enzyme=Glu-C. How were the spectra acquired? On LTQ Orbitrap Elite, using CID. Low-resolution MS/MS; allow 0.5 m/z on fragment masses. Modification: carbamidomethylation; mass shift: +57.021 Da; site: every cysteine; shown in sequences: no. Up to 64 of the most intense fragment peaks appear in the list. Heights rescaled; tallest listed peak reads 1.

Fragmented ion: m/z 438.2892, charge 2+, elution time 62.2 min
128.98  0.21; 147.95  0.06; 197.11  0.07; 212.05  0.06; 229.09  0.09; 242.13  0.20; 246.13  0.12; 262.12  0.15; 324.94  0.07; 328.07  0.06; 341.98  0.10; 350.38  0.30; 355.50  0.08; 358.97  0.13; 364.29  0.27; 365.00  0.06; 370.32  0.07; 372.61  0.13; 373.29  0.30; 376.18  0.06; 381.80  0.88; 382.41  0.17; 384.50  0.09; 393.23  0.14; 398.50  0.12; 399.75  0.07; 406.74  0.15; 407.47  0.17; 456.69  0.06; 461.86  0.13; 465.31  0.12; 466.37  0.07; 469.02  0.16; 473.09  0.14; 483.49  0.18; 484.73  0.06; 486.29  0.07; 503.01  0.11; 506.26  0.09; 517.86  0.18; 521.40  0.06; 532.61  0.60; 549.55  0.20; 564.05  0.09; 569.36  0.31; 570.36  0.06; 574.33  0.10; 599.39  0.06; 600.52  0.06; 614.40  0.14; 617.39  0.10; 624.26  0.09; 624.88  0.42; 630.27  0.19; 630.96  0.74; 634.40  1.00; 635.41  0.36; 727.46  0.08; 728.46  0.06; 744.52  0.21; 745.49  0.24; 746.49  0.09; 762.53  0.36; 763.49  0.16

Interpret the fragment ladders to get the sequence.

At charge 2+, a precursor m/z of 438.2892 gives a neutral mass of 874.564 Da.

y ions, from the C-terminus, starting at water plus a proton (19.018):
y2 246.13: +227.11 = perhaps A + R, or K/Q + V, or L/I + N (order unknown)
y3 393.23: +147.10 = F
y4 506.26: +113.03 = L/I
y5 634.40: +128.14 = K/Q
y6 762.53: +128.13 = K/Q
Beyond the last y ion, up to the whole peptide (MH+): 113.04 = L/I

Reading from the N-terminal end, the b series starts at a proton (1.007):
b2 242.13: +241.12 = perhaps K/Q + L/I (order unknown)
b3 370.32: +128.19 = K/Q
b4 483.49: +113.17 = L/I
b5 630.27: +146.78 = F
b6 744.52: +114.25 = N
Mass difference, last b ion to MH+ minus H2O: 113.04 = L/I

We match the spectrum to LKKIFNI, calculated mass 874.564 Da. These steps cannot tell L from I or K from Q.

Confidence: confident, 99%
Peaks accounted for:
229.09,y2-NH3
242.13,b2
246.13,y2
370.32,b3
376.18,y3-NH3
381.80,y6++
393.23,y3
465.31,b4-H2O
483.49,b4
506.26,y4
617.39,y5-NH3
630.27,b5
634.40,y5
635.41,y5 isotope
727.46,b6-NH3
744.52,b6
745.49,y6-NH3
746.49,y6-NH3 isotope
762.53,y6
763.49,y6 isotope